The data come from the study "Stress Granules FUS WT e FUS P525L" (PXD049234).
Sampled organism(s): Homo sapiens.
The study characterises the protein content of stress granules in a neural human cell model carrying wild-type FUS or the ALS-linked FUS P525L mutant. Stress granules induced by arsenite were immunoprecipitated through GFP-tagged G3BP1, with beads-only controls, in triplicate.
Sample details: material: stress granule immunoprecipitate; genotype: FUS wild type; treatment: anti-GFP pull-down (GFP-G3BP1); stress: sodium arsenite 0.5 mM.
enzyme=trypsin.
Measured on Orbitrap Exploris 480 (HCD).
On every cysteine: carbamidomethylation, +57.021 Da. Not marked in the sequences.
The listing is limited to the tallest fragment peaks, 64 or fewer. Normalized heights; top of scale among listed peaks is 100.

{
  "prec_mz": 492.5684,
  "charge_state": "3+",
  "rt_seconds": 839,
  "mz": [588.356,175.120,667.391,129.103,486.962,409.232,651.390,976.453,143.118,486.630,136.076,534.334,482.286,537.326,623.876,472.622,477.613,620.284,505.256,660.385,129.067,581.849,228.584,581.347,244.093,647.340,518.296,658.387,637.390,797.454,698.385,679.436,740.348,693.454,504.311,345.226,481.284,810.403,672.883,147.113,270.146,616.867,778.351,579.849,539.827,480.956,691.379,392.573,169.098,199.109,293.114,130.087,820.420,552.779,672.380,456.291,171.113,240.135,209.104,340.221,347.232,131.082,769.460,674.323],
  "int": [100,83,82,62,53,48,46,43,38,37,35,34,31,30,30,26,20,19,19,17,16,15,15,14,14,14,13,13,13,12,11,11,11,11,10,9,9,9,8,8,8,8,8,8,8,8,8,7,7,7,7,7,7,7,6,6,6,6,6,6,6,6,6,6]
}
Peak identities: 175.120 -> y1, 976.453 -> y9, 620.284 -> y5, 505.256 -> y4, 129.067 -> b2, 244.093 -> b3, 345.226 -> y3, 778.351 -> y7, 552.779 -> y10^2+, 674.323 -> y12^2+
Putative peptide: GADQKPTSADCAVR
Confidence in the match: confident, 99%
Precursor error: -0.0 ppm
Matched intensity: 18%
Cleavages seen: 9 of 13
Stretches of unproven order: G1-A2, P6-T7, S8-A9, A12-V13